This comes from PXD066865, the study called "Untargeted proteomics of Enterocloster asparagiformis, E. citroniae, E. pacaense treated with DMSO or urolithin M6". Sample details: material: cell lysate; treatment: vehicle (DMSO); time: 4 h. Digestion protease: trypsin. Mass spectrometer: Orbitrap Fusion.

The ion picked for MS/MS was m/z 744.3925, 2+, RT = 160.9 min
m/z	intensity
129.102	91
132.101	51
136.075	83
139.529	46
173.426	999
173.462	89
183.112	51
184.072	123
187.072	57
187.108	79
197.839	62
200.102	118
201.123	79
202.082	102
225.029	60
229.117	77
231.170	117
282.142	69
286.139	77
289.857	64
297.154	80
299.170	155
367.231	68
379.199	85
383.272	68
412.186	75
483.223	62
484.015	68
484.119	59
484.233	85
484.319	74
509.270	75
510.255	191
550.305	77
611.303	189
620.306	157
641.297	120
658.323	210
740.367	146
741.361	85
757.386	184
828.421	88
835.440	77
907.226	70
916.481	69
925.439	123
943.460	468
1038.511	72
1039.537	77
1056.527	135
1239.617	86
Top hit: QAVLDMVADINSVL, 50%; else QAVIDMVADINSVL, 50%
Leucine and isoleucine cannot be told apart here.
Observed mass: 1486.770 Da
Identified fragments (first sequence): [(132.101, "y1+"), (200.102, "b2+"), (231.170, "y2+"), (282.142, "b3-NH3+"), (286.139, "internal-VAD"), (299.170, "b3+"), (509.270, "b5-H2O+"), (510.255, "b5-NH3+"), (641.297, "b6-NH3+"), (658.323, "b6+"), (740.367, "b7-NH3+"), (757.386, "b7+"), (828.421, "b8+"), (925.439, "b9-H2O+"), (943.460, "b9+"), (1038.511, "b10-H2O+"), (1056.527, "b10+"), (1239.617, "b12-H2O+")]